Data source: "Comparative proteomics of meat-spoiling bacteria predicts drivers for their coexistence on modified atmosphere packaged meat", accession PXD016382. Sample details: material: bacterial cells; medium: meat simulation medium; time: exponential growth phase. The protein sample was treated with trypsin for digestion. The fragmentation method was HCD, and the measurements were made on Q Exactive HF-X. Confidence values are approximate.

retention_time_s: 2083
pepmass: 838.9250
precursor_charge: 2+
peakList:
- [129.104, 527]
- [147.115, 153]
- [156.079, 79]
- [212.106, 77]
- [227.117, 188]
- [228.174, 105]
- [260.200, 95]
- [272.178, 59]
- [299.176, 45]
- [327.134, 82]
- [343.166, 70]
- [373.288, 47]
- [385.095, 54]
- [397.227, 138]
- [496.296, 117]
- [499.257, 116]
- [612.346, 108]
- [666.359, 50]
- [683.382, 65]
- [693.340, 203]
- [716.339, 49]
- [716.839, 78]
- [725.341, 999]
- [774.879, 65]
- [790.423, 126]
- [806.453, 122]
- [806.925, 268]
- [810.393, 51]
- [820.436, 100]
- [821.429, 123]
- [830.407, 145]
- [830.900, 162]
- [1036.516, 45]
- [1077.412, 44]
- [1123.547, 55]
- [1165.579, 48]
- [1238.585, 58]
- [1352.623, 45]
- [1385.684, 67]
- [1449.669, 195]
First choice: KVPNDSSANM(ox)EDILK
Probability correct: 99%
Other possibilities: none
Mods: oxidation on M10; Formula: C69H117N19O27S; Monoisotopic mass: 1675.8087 Da; Precursor mass error: +15.9 ppm; Bonds covered: 9 of 14; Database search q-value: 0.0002; Organism: Carnobacterium maltaromaticum; Residues whose order the peaks leave open: S7-D12
Identified fragments:
y1 +K	147.115
y2 +L	260.200
y3 +I	373.288
y9	1036.516
y10 +S	1123.547
y11 +D	1238.585
y12 +N	1352.623
y13 +P	1449.669
y13++	725.341
y14++ +V	774.879
b2 +KV	228.174
y1-H2O	129.104
y13-CH4SO	1385.684
y13-CH4SO++	693.340
y13-H2O++	716.339
precursor-CH4SO++	806.925
precursor-NH3++	830.407
PND internal	327.134
y13-H2O++ 13C	716.839